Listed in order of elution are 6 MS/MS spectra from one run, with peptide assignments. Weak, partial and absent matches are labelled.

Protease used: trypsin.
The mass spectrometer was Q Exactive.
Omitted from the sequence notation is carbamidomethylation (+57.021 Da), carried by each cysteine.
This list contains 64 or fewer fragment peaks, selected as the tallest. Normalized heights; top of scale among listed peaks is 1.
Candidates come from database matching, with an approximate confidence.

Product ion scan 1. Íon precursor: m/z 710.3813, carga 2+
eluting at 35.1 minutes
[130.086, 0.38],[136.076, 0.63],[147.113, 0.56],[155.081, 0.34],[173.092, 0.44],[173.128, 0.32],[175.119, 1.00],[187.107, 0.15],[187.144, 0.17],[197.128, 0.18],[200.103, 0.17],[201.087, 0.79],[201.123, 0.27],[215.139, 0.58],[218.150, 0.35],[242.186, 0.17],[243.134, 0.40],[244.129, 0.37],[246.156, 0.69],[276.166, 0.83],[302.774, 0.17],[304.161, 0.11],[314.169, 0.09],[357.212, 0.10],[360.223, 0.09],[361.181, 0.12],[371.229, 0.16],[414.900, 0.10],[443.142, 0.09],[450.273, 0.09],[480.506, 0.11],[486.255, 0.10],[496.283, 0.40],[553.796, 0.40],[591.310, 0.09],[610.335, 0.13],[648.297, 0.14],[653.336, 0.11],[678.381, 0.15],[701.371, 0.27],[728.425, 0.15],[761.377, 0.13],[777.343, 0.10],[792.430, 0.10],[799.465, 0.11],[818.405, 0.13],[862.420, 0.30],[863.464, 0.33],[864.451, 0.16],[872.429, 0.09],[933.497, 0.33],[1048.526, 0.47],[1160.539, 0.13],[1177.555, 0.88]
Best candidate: IKEDGSVVISDTR with an M+1 precursor
How sure: confident, 99%
Bond coverage: 7 of 12
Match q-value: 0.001
Residues whose order the peaks leave open: G5-V8, I9-D11
Fragment annotation: 175.119 y1, 276.166 y2, 1048.526 y10, 244.129 GSV internal, 933.497 y9, 701.371 parent-NH3++, 242.186 b2, 371.229 b3, 1160.539 y11-NH3, 653.336 y12++, 486.255 b4, 591.310 y5

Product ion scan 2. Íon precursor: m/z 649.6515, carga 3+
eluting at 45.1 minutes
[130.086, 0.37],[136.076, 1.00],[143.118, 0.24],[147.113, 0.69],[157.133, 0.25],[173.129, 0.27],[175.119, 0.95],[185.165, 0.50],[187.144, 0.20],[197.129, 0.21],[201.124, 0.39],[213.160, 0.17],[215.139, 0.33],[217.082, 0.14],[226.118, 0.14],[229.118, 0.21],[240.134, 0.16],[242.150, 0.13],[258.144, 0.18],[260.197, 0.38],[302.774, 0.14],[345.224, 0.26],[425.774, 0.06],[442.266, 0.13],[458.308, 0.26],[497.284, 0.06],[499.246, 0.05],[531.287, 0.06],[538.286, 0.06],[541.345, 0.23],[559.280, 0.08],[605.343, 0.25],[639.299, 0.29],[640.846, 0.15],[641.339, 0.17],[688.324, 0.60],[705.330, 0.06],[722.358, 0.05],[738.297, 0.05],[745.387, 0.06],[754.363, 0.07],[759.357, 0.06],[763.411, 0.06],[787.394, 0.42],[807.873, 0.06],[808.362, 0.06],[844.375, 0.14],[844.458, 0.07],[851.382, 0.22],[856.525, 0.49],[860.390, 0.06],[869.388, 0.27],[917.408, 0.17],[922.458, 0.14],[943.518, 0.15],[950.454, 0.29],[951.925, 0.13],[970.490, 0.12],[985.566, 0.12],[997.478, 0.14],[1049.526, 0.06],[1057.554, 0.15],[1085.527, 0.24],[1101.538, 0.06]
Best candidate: SRN[Deamidated]SLEVYKDTDYDLK
How sure: probable, 90%
Mass error: +3.0 ppm
Bond coverage: 9 of 15
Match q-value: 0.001
Residues whose order the peaks leave open: S1-L5, T11-D12, Y13-D14
Fragment annotation: 136.076 imm(Y), 147.113 y1, 688.324 b6, 787.394 b7, 260.197 y2, 130.086 y1-NH3, 950.454 b8, 639.299 b11-NH3++, 869.388 y7, 851.382 y7-H2O, 997.478 y8, 922.458 a8, 844.375 b14++, 559.280 b5, 754.363 y6, 705.330 b12++, 531.287 a5, 538.286 y4, 499.246 y8++

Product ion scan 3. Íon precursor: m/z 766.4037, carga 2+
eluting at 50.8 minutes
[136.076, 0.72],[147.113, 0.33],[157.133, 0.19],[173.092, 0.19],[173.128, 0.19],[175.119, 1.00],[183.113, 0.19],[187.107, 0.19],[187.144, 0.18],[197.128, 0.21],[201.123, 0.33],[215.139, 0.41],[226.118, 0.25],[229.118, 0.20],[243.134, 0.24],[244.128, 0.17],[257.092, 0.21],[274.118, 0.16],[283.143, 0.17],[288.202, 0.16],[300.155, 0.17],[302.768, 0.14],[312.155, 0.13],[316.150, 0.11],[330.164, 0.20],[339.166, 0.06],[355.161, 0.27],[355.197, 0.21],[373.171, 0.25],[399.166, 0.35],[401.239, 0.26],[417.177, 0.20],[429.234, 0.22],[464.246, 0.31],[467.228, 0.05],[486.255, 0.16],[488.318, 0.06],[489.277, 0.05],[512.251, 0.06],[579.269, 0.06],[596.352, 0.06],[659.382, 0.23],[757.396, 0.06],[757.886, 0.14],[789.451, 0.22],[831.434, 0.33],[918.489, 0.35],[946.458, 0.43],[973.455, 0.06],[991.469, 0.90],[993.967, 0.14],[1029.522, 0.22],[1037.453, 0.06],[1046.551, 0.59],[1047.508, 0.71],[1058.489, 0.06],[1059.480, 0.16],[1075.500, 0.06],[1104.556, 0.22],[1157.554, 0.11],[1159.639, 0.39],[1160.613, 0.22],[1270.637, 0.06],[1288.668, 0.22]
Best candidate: N[Deamidated]KEIQETAEILSR
How sure: confident, 99%
Mass error: +2.5 ppm
Bond coverage: 9 of 12
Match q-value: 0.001
Residues whose order the peaks leave open: N1-K2, T7-E9
Fragment annotation: 175.119 y1, 1046.551 y9, 1159.639 y10, 918.489 y8, 355.161 b3-H2O, 373.171 b3, 226.118 b2-H2O, 789.451 y7, 1288.668 y11, 1029.522 y9-NH3, 244.128 b2, 486.255 b4, 757.886 parent-NH3++, 1157.554 b10, 1270.637 b11, 488.318 y4, 757.396 parent-H2O++

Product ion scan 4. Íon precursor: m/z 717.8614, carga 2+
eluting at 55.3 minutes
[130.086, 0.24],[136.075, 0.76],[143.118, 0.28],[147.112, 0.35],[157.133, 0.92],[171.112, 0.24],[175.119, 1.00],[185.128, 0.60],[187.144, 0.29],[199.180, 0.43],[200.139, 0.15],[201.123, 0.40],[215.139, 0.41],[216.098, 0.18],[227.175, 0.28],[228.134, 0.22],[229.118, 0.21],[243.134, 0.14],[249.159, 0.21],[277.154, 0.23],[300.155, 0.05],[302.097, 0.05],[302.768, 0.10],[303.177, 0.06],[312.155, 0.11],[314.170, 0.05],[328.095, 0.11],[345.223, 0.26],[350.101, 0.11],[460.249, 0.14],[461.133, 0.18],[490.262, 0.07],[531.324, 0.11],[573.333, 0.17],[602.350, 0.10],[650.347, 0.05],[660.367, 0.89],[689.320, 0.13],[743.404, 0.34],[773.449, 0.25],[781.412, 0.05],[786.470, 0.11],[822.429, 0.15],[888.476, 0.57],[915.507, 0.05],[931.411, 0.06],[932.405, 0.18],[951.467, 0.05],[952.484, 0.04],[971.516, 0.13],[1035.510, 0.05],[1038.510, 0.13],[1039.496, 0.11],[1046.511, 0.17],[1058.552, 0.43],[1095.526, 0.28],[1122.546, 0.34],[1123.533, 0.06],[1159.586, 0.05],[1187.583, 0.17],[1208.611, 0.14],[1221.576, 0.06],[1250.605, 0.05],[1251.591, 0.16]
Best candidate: IADGM[Dioxidation]EAIADAVVK
How sure: likely, 75%
Fragment annotation: 157.133 a2, 185.128 b2, 147.112 y1, 130.086 y1-NH3, 786.470 y8, 602.350 y6, 915.507 y9, 300.155 b3

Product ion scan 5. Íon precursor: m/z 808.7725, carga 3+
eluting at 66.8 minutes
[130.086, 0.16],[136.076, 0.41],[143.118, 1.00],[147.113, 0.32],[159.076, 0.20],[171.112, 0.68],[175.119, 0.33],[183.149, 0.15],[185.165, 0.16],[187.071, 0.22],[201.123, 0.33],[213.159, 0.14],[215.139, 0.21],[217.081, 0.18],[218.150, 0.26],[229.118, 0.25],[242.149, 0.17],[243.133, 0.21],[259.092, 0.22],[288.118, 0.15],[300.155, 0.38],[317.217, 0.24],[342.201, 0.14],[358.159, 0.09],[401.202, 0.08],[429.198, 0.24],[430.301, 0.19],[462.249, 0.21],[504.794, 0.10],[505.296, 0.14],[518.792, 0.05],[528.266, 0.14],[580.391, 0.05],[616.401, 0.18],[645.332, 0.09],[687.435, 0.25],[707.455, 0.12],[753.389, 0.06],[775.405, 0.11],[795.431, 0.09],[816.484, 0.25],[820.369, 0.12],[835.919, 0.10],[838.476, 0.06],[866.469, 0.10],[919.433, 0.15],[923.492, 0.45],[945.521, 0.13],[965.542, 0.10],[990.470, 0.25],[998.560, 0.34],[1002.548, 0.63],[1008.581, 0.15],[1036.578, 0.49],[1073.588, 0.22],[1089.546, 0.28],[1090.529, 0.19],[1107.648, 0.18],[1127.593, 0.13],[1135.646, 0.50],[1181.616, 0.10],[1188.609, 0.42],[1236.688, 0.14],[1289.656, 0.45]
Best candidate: AVEEPLRQIVTN[Deamidated]AGEEASVIVAK
How sure: confident, 99%
Mass error: +2.0 ppm
Bond coverage: 18 of 22
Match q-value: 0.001
Residues whose order the peaks leave open: A1-V2, P5-R7, S18-V19
Fragment annotation: 143.118 a2, 171.112 b2, 1002.548 y10, 1135.646 b10, 1036.578 b9, 923.492 b8, 1289.656 y13, 1188.609 y12, 300.155 b3, 998.560 y19++, 201.123 y2-NH3, 147.113 y1, 218.150 y2, 816.484 y8, 687.435 y7, 229.118 VE internal, 317.217 y3, 429.198 b4, 259.092 EE internal, 1073.588 y11, 187.071 N[Deamidated]A internal, 462.249 b8++, 159.076 AS internal, 430.301 y4, 616.401 y6, 217.081 TN[Deamidated] internal, 1107.648 a10, 242.149 QI internal, 130.086 y1-NH3, 185.165 IV-CO internal, 1008.581 a9, 288.118 TN[Deamidated]A internal, 213.159 IV internal, 1236.688 b11, 1127.593 y21++, 945.521 y9, 707.455 PLRQIV internal, 795.431 b7, 645.332 y13++, 358.159 VEE internal, 401.202 a4, 518.792 b9++

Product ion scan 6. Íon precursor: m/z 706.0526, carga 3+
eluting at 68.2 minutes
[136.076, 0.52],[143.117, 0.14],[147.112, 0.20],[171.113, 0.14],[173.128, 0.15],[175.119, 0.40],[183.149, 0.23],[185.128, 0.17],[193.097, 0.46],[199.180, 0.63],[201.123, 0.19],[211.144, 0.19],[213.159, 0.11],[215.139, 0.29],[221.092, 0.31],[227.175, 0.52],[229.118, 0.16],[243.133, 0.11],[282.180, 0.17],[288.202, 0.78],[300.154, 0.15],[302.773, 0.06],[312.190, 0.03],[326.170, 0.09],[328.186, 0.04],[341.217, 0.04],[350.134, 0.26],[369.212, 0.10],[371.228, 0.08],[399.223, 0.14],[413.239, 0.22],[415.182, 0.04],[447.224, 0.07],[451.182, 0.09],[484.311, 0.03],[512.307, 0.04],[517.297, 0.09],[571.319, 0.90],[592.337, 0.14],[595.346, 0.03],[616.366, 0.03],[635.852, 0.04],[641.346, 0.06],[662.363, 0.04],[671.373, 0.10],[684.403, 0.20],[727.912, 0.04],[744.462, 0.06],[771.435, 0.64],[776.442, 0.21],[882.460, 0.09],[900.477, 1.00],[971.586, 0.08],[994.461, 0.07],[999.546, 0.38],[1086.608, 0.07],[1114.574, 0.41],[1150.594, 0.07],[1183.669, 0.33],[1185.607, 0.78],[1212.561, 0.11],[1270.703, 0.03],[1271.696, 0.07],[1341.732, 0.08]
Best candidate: GYEITPLASPNDIKVGELAK with an M+1 precursor
How sure: confident, 98%
Bond coverage: 12 of 19
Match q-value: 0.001
Residues whose order the peaks leave open: G1-Y2, I4-T5, N11-I13, G16-A19
Fragment annotation: 136.076 imm(Y), 193.097 a2, 1183.669 y11, 221.092 b2, 350.134 b3, 776.442 y15++, 147.112 y1, 201.123 y2-NH3, 282.180 PLA internal, 300.154 GEL internal, 592.337 y11++, 399.223 VGEL internal, 671.373 y13++, 369.212 PLAS internal, 517.297 y5, 1341.732 y13, 1086.608 y10, 1271.696 y12 13C, 744.462 y7, 727.912 y14++, 662.363 y13-H2O++, 635.852 y12++, 312.190 ITP internal, 1270.703 y12, 616.366 y6